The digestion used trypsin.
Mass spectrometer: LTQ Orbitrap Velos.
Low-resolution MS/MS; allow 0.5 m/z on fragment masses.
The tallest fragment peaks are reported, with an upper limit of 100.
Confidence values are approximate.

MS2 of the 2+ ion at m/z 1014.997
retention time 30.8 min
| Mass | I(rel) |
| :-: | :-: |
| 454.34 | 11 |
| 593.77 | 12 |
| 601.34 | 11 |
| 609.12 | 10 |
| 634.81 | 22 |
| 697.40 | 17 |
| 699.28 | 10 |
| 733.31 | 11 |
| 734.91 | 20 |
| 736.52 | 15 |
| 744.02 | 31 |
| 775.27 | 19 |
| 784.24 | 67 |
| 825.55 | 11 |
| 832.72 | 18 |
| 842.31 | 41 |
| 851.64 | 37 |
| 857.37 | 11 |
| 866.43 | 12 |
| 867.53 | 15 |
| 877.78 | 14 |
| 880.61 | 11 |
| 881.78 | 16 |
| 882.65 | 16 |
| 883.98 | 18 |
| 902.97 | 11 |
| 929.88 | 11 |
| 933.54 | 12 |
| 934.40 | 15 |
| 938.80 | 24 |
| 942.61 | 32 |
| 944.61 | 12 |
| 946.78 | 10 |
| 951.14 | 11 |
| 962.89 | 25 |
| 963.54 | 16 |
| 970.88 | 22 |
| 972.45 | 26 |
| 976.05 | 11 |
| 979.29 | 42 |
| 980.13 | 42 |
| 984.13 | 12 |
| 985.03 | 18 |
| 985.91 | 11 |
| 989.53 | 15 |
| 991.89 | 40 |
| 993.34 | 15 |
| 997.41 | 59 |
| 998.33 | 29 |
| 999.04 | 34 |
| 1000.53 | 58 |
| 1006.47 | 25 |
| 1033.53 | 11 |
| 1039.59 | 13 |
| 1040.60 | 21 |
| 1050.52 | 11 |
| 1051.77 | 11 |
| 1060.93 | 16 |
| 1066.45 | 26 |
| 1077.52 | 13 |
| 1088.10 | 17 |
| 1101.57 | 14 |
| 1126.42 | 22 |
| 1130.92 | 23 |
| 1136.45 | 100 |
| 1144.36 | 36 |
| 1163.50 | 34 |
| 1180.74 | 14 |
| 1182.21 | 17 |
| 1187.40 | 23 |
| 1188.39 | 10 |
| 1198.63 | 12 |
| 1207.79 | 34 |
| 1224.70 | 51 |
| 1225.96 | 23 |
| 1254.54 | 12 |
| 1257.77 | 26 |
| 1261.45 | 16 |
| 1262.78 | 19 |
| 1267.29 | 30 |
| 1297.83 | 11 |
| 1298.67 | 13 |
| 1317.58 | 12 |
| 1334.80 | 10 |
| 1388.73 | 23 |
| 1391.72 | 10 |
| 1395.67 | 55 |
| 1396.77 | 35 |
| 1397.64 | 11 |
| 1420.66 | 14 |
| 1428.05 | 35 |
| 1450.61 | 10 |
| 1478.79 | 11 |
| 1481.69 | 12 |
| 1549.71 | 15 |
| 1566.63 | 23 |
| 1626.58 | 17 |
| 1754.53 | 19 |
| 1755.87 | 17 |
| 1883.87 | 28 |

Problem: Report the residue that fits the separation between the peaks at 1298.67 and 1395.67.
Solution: A gap of 97.00 fits proline (P), residue mass 97.05.

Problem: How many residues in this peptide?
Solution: It has 17 residues.

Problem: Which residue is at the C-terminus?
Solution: Lysine (K)

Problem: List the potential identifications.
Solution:
* SFLDGNPTFAHQYFEKK	99%

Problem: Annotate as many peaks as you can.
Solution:
y13^2 784.24
y11 1395.67
y7 or b9 979.29
y6 842.31
y11 13C 1396.77
y13 1566.63
b11 1187.40
b15 1754.53
y10 1298.67
y8 or b10 1050.52
b11 13C 1188.39

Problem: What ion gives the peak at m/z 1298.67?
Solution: m/z 1298.67 is labelled y10, which refers to the last 10 residues (TFAHQYFEKK), charge 1+.

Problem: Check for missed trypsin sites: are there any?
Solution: The chain stayed uncut after K16, which makes 1.

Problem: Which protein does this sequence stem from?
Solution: Phosphodiesterase (Pde6b, A6KPF9), residues 10 to 26.